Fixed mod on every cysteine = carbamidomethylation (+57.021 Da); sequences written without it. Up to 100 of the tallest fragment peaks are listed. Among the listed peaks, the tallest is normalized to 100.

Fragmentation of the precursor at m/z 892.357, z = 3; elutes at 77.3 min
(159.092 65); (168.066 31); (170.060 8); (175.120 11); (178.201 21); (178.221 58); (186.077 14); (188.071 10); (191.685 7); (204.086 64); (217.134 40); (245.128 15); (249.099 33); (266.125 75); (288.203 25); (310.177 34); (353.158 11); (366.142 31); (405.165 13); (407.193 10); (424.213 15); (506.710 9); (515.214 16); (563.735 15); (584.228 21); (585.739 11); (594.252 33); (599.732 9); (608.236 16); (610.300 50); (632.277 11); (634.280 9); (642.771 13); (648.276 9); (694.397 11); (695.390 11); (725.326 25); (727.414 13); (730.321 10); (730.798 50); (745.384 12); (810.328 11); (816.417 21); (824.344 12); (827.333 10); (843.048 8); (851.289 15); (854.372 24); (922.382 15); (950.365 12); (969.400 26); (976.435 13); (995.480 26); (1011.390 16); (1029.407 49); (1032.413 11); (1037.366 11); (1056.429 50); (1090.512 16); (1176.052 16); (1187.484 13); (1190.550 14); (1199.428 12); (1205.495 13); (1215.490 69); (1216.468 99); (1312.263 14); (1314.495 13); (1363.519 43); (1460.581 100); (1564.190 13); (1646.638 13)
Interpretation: HQSACKDSDWPFCSDEDWNYK
Probability: 0.99
Modified residues: only the fixed ones; Bond coverage: 14 of 20; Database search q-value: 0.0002; Protein match: Fibrinogen alpha chain (FGA, F6UZ60); Taxon: Macaca mulatta; Residues whose order the peaks leave open: H1-Q2, A4-C5, K6-D9, Y20-K21
Peak labels:
159.092	W immonium
204.086	b(4)-NH3^2
217.134	PF-CO internal
245.128	PF internal
249.099	b(2)-NH3
266.125	b(2)
310.177	y(2)
353.158	b(3)
405.165	b(7)-H2O^2
407.193	y(3)-NH3
424.213	y(3)
515.214	b(9)^2
584.228	b(5)
599.732	b(10)-NH3^2
608.236	b(10)^2
610.300	y(4)
725.326	y(5)
730.798	y(11)^2
810.328	b(13)^2
854.372	y(6)
969.400	y(7)
1011.390	b(9)-H2O
1029.407	b(9)
1056.429	y(8)
1199.428	y(9)-NH3
1205.495	y(19)^2
1215.490	b(10)
1216.468	y(9)
1363.519	y(10)
1460.581	y(11)
1646.638	y(12)

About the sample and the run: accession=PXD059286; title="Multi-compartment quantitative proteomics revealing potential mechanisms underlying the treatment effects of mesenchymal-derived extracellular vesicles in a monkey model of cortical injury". In terms of species, the sample is from Macaca mulatta. Sample conditions: material: depleted plasma; health: cortical injury of primary motor cortex; time: 14 days after injury (before second infusion). The protease here was trypsin. Acquisition details: instrument Orbitrap Fusion Lumos, fragmentation HCD.